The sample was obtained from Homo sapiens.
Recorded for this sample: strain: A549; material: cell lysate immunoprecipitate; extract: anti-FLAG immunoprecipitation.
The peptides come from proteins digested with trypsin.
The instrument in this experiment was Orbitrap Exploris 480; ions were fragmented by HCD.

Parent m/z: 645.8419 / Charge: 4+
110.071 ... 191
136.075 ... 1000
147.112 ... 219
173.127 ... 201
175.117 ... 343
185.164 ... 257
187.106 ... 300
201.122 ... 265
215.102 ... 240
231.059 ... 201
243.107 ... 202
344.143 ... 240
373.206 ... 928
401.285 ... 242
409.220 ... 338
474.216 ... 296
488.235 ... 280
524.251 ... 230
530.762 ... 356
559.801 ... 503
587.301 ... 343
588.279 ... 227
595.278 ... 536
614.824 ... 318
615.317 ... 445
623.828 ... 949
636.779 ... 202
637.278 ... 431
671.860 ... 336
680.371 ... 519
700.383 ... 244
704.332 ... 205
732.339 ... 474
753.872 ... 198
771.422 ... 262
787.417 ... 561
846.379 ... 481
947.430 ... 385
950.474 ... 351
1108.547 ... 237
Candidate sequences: {"QNPKDIHTLAQLISAYSLVDPEK": "99%"}
Calculated mass: 2579.3595 Da
Precursor mass error: -8.1 ppm
Protein: Signal recognition particle subunit SRP72 (SRP72, O76094)
Position in protein: 476-498
Taxon: Homo sapiens
Measured neutral mass: 2579.338 Da
Stretches of unproven order: Q1-N2, P3-A10, S14-A15, P21-E22
Assignments:
110.071,imm(H)
136.075,imm(Y)
147.112,y1
173.127,int IS-CO
187.106,y3++
201.122,int IS
215.102,int VD
243.107,b2
373.206,y3
488.235,y4
559.801,b10++
587.301,y5
614.824,b11-H2O++
615.317,b11-NH3++
623.828,b11++
671.860,b12-NH3++
680.371,b12++
700.383,y6
771.422,b14-H2O++
787.417,y7
950.474,y8
1108.547,y10